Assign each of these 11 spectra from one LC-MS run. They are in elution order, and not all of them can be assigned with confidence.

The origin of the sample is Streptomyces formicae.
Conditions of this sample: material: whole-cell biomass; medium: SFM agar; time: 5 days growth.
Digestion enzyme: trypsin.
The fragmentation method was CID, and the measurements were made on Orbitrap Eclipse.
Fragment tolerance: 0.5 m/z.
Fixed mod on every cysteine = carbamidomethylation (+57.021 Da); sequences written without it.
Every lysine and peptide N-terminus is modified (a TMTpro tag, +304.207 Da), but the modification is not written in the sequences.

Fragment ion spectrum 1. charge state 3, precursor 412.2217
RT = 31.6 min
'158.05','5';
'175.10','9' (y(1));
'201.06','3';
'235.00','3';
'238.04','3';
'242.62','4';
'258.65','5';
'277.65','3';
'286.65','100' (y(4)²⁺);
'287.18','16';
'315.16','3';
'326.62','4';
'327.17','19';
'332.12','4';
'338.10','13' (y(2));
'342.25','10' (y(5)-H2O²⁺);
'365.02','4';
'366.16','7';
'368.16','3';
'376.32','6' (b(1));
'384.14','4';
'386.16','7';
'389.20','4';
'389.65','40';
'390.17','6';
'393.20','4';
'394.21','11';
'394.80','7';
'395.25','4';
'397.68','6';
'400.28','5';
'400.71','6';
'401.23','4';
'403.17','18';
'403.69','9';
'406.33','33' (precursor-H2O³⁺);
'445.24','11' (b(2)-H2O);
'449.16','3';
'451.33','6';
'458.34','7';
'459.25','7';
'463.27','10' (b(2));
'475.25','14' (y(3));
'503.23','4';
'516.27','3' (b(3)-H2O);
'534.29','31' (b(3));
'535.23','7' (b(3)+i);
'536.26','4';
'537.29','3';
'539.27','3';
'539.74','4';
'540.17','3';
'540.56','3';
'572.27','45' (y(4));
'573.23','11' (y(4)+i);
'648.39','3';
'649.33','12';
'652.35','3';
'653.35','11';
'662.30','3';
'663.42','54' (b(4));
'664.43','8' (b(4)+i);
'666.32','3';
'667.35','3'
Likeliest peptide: ASAEPHYR
Confidence: near certain, 99%
Formula: C48[13C]7H84N14[15N]2O16
Bond coverage: 7 of 7

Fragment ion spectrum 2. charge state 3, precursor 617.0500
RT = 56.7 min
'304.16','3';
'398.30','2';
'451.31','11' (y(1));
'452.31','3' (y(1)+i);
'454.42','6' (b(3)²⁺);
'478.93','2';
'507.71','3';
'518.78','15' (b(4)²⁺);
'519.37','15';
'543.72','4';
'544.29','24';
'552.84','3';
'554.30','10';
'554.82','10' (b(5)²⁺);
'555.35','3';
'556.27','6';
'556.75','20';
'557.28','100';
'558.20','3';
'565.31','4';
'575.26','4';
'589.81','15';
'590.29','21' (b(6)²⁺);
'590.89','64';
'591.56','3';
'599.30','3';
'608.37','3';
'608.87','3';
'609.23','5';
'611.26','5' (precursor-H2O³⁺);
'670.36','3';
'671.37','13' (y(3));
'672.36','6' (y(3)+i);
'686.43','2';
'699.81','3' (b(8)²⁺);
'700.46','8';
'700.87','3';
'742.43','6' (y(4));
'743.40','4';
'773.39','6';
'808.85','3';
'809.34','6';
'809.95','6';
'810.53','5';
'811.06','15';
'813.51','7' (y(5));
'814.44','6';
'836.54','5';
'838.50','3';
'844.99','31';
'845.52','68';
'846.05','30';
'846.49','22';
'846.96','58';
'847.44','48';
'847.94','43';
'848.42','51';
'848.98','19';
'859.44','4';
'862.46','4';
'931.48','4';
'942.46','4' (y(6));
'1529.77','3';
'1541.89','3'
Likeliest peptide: GKLEAAGYK
Confidence: very likely, 90%
Formula: C66[13C]21H144N14[15N]6O22
Bond coverage: 5 of 8

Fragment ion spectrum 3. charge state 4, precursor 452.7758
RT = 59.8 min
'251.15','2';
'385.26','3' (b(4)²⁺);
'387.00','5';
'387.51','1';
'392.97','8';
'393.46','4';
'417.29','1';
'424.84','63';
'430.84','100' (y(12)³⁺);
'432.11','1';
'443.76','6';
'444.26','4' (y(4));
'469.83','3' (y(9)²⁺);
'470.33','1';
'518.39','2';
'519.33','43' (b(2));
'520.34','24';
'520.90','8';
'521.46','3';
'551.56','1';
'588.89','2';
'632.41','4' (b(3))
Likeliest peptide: VDIHTARPGIVIGR
Confidence: very likely, 90%
Formula: C74[13C]7H139N23[15N]2O21
Bond coverage: 5 of 13

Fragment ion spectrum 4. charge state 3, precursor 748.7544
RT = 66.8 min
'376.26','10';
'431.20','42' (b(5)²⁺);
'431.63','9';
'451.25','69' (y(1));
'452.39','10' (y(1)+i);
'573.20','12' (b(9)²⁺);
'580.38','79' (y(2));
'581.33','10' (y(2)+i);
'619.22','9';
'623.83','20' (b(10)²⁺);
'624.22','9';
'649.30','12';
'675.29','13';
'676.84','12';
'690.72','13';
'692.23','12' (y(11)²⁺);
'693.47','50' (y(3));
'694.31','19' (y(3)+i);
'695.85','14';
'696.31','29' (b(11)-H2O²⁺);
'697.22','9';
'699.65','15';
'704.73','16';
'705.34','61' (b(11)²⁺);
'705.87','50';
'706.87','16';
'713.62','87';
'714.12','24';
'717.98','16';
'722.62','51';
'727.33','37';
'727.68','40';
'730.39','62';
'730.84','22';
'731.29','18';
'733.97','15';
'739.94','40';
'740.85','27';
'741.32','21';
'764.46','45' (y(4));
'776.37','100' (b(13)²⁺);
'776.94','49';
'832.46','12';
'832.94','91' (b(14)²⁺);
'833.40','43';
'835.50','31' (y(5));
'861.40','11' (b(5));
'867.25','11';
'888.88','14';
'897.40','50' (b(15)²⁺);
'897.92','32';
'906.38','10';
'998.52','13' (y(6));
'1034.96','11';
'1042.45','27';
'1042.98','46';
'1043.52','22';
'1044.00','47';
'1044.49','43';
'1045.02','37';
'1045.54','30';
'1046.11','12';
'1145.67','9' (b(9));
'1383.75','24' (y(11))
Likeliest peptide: GRDLDGAGVTYAALEK
Confidence: near certain, 99%
Formula: C86[13C]14H164N22[15N]4O31
Bond coverage: 8 of 15

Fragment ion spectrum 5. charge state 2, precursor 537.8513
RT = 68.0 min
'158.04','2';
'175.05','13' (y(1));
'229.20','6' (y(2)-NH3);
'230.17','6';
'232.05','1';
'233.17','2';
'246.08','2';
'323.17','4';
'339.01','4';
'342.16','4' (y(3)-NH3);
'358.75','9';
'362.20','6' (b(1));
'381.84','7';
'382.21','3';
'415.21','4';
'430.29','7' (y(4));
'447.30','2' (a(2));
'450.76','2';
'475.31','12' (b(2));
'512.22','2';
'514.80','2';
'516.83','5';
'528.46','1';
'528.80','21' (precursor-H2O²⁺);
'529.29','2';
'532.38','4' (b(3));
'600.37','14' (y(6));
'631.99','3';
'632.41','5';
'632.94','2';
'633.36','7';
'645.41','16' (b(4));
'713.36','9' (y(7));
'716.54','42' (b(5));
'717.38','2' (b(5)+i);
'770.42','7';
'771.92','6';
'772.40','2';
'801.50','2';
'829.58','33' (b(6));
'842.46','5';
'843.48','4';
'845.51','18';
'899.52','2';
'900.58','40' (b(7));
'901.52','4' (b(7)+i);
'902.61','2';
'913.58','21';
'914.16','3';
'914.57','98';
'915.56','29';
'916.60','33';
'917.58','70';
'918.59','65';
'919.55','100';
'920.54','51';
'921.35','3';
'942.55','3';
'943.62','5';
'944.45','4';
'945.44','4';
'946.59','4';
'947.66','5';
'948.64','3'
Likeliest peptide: GIGLAIAR
Confidence: likely, 65%
Competing matches: GLGLAIAR (long shot, 30%)
Leucine and isoleucine cannot be told apart here.

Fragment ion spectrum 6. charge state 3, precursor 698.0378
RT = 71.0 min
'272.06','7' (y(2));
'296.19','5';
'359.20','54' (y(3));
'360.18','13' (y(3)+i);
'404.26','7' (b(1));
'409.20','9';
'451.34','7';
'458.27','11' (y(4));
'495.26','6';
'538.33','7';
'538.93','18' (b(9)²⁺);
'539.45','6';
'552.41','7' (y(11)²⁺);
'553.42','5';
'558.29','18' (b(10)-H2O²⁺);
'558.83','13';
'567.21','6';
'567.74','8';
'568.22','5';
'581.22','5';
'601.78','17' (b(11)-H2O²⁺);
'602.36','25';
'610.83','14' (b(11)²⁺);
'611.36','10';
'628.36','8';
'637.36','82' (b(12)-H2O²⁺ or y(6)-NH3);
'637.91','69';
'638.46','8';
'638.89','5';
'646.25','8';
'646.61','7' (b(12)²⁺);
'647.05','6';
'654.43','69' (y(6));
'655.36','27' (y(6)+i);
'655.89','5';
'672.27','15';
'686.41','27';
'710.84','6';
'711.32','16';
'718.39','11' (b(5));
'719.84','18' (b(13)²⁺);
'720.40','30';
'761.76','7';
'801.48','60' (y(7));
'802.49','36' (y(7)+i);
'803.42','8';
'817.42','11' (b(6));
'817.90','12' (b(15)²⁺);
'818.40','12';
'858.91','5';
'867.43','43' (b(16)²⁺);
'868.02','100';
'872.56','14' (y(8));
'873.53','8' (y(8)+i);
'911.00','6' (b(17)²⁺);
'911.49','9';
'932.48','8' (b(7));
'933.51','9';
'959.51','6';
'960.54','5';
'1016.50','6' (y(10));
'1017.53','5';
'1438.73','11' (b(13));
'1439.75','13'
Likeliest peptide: VAGADVDGSGSAFPVVSPR
Confidence: near certain, 99%
Formula: C85[13C]7H147N23[15N]2O30
Bond coverage: 12 of 18

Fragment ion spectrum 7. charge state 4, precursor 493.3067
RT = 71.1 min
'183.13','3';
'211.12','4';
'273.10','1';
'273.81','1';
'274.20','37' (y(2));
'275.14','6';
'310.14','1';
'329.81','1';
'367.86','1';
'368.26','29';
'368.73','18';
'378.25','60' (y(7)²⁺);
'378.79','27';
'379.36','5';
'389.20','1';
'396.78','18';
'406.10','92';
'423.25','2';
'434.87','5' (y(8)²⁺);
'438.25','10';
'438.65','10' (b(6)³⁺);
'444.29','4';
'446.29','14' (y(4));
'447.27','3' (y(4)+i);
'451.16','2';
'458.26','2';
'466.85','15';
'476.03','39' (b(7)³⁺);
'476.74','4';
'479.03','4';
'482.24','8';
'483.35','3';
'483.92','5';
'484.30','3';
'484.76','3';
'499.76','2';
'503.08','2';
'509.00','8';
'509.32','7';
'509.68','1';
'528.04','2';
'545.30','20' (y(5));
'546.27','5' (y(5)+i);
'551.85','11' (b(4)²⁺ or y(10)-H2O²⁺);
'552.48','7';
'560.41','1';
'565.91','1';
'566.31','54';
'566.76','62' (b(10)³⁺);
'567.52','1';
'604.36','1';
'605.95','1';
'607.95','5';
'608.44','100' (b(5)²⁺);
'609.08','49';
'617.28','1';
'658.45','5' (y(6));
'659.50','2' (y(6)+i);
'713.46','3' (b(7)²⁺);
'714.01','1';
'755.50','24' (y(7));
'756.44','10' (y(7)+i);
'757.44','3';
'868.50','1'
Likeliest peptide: KLHDLPIVGDVR
Confidence: near certain, 99%
Formula: C77[13C]14H154N20[15N]4O23
Bond coverage: 6 of 11

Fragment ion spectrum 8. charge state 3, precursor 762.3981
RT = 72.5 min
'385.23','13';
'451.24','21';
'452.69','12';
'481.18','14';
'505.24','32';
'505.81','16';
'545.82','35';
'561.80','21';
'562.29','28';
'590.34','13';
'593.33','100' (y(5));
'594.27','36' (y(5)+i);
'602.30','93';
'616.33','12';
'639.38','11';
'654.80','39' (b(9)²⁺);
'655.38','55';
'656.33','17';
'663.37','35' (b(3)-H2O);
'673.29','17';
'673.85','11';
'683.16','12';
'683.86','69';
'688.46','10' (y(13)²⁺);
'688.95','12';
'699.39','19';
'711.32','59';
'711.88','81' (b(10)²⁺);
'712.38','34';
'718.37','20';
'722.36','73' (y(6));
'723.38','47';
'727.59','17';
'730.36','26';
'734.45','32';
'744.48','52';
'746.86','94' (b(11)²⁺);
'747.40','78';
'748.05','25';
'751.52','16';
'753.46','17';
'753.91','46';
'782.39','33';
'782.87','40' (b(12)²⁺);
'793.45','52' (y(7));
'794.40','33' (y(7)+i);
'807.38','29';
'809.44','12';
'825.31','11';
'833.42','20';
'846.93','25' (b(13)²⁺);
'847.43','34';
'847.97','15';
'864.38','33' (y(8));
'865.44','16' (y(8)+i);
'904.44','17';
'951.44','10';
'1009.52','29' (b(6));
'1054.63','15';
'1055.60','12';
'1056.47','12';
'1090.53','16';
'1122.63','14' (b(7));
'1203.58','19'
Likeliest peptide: TQM[Oxidation]TQVLGELAAEPTGYR
Confidence: very likely, 90%
Formula: C92[13C]7H162N24[15N]2O33S
Bond coverage: 8 of 17

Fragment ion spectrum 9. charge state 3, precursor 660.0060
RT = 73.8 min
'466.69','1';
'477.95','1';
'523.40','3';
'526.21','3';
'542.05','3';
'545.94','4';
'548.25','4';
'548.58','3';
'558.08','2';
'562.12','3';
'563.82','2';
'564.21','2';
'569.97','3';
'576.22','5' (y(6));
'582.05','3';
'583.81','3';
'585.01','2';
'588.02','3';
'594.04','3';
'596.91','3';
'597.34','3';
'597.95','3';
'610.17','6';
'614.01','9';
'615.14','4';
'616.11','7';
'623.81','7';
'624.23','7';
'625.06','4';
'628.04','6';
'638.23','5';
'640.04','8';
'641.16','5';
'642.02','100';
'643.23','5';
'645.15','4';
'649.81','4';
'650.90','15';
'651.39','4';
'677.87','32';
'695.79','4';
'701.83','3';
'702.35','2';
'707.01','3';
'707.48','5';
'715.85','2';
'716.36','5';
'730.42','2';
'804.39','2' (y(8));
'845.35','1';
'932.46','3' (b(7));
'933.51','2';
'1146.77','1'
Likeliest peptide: AGLGAEEIEDLGETGGR
Confidence: very likely, 90%
Formula: C76[13C]7H137N21[15N]2O32
Bond coverage: 3 of 16

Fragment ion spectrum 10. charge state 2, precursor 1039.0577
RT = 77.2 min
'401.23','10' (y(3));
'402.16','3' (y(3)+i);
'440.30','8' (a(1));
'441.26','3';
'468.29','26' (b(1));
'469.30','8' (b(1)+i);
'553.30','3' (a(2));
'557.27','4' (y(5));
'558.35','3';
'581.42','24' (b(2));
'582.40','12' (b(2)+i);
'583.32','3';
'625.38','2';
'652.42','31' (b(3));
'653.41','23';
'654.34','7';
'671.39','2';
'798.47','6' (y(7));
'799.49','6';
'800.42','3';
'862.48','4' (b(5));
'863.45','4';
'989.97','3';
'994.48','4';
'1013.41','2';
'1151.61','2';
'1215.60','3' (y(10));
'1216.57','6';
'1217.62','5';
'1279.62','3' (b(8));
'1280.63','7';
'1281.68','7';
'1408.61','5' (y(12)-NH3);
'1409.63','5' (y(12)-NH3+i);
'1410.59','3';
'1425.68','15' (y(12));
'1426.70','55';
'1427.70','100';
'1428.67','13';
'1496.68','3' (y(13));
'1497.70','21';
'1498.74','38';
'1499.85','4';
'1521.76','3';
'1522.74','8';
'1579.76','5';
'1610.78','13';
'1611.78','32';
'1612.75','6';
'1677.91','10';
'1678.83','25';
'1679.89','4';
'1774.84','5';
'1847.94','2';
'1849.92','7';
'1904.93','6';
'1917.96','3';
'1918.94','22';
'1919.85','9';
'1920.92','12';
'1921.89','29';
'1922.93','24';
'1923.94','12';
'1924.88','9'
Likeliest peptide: YLAPLCQEQLGVPER
Confidence: near certain, 99%
Formula: C86[13C]7H150N22[15N]2O27S
Bond coverage: 7 of 14

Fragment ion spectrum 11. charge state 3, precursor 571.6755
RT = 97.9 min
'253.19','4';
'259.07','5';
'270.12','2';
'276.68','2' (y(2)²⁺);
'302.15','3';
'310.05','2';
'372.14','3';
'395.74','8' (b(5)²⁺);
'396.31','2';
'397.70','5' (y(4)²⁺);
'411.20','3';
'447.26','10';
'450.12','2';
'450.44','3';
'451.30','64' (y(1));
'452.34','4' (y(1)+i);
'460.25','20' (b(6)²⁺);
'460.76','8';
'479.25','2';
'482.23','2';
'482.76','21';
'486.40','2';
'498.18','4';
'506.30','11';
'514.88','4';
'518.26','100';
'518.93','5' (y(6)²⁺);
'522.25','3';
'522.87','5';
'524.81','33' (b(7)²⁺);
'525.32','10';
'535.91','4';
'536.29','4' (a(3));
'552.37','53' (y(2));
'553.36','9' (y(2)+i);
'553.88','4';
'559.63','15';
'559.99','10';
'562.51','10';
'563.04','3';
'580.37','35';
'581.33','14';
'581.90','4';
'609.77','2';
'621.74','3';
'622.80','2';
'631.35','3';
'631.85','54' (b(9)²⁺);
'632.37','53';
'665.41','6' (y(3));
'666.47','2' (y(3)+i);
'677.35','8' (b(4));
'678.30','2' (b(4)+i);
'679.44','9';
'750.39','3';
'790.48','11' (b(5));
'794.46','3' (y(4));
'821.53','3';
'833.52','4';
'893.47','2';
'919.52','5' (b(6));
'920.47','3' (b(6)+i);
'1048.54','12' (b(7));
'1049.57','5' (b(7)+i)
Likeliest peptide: MGALLEEITK
Confidence: near certain, 99%
Formula: C64[13C]14H135N13[15N]4O22S
Bond coverage: 6 of 9